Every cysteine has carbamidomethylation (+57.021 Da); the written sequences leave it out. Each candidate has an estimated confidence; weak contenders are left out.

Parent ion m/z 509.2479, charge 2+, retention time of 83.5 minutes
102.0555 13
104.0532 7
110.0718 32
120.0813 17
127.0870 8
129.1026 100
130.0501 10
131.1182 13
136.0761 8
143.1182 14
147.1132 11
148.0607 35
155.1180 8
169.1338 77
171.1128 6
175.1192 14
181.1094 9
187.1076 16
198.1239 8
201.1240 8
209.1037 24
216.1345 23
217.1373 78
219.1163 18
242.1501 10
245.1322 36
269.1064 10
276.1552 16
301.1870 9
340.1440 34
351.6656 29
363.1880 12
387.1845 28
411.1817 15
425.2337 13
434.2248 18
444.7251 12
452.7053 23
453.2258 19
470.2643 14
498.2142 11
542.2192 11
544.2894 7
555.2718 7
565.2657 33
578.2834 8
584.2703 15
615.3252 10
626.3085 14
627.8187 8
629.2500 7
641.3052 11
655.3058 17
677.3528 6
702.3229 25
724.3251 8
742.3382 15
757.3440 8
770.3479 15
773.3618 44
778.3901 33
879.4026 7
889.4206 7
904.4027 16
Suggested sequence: LMAHMASKE (very strong)
Theoretical neutral mass: 1016.4783 Da
Matched intensity: 55%
Backbone bonds with an ion: 8 of 8
Organism: Homo sapiens
Order taken from the database: none
Peak annotations: 102.0555 is immonium E, 104.0532 is immonium M, 110.0718 is immonium H, 130.0501 is y1-H2O, 148.0607 is y1, 198.1239 is internal-SK-H2O, 209.1037 is y4-NH3^2, 216.1345 is internal-SK, 217.1373 is a2, 245.1322 is b2, 269.1064 is internal-HM, 276.1552 is y2, 340.1440 is internal-MAH, 351.6656 is y6^2, 363.1880 is y3, 387.1845 is y7^2, 411.1817 is internal-AHMA, 425.2337 is a4, 434.2248 is y4, 452.7053 is y8^2, 453.2258 is b4, 565.2657 is y5, 584.2703 is b5, 655.3058 is b6, 702.3229 is y6, 724.3251 is b7-H2O, 742.3382 is b7, 773.3618 is y7, 904.4027 is y8

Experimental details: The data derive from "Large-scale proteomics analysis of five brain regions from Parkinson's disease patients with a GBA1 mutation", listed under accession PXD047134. This sample is of Homo sapiens origin. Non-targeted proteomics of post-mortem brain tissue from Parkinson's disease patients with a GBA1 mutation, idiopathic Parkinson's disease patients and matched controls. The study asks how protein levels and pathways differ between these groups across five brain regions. Recorded for this sample: material: brain tissue; clinical group: idiopathic Parkinson's disease. The protein sample was treated with trypsin for digestion. Instrument = Q Exactive HF; fragmentation = HCD.